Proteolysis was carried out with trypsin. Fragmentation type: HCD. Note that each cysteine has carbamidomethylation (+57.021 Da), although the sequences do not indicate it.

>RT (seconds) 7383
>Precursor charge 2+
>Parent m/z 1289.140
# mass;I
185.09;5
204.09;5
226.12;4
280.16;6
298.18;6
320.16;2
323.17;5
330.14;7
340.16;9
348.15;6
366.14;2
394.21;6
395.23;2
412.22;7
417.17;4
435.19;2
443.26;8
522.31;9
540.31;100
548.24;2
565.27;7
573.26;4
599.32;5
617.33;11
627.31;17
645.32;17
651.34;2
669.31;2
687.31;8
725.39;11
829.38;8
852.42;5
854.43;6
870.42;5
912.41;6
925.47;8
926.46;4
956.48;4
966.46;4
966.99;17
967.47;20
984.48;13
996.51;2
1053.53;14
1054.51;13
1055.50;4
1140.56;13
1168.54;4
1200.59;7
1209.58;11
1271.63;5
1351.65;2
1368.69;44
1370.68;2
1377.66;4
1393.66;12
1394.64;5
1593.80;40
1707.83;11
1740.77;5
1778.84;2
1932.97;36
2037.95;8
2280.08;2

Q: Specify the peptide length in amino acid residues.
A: Residues: 27.

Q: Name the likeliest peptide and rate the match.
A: SPLPSYPGANPQPAFGAAEGQPPGAAK
Estimated probability: 0.99

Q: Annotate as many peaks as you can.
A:
ion	m/z
b2	185.09
PQ internal	226.12
b3-H2O	280.16
b3	298.18
PQP internal	323.17
PSY-H2O internal	330.14
NPQ internal	340.16
PSY internal	348.15
PQPA internal	394.21
b4	395.23
y5	443.26
y6	540.31
PGANPQ internal	565.27
PSYPGA internal	573.26
a6	617.33
b6-H2O	627.31
b6	645.32
y7-NH3	651.34
y8	725.39
b9-H2O	852.42
y9	854.43
b9	870.42
y10	925.47
a10	956.48
b10-H2O	966.46
y21(2+)	966.99
b10	984.48
y11	996.51
y12	1053.53
y24(2+)	1140.56
y13	1200.59
b12	1209.58
y14	1271.63
y15-NH3	1351.65
y15	1368.69
b14	1377.66
y17	1593.80
y18	1707.83
y21	1932.97
b21	2037.95
y24	2280.08